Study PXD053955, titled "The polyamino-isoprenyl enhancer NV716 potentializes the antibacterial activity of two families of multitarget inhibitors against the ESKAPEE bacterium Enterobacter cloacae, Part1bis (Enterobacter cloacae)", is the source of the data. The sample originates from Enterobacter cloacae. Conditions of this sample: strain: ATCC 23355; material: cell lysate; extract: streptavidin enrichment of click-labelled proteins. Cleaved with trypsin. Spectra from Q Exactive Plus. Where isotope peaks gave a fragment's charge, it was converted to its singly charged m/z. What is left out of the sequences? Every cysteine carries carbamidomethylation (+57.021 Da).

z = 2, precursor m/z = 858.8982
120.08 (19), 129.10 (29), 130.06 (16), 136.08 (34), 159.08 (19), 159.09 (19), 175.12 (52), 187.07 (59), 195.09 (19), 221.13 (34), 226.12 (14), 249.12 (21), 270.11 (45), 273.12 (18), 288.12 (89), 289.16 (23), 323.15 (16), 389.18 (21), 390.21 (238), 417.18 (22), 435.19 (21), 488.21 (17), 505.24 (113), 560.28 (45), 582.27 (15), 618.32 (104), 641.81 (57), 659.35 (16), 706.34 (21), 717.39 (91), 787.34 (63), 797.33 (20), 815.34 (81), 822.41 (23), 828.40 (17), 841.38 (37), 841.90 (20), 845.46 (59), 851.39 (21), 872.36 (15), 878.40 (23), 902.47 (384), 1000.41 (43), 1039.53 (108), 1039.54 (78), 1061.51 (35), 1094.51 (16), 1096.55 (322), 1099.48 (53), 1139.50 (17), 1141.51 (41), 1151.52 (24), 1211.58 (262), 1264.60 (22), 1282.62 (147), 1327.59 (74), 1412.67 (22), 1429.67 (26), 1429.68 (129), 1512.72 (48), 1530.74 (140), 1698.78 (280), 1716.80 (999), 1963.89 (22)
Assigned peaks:
175.12: y1 +R
289.16: y2 +N
390.21: y3 +T
505.24: y4 +D
618.32: y5 +L
717.39: y6 +V
845.46: y7 +Q
902.47: y8 +G
1039.53: y9 +H
1096.55: y10 +G
1211.58: y11 +D
1282.62: y12 +A
641.81: y12++
1429.68: y13 +F
1530.74: y14 +T
187.07: b2 +GE
288.12: b3 +T
435.19: b4 +F
815.34: b8
872.36: b9 +G
1000.41: b10 +Q
1099.48: b11 +V
1327.59: b13 +LD
1264.60: y12-H2O
1412.67: y13-NH3
706.34: y13-H2O++
1512.72: y14-H2O
270.11: b3-H2O
417.18: b4-H2O
488.21: b5-H2O
797.33: b8-H2O
159.08: a2
787.34: a8
1716.80: prec
195.09: internal GH
221.13: internal TF-CO
249.12: internal TF
323.15: internal HGQ
120.08: imm F
What it could be:
1) GETFADGHGQVLDTNR: 99%
Modified residues: none
Molecular formula: C71H109N23O27
Precursor mass error: -2.6 ppm
Intensity explained: 82%
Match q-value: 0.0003
Observed mass: 1715.782 Da
Order not fixed by the main ion series: G1-E2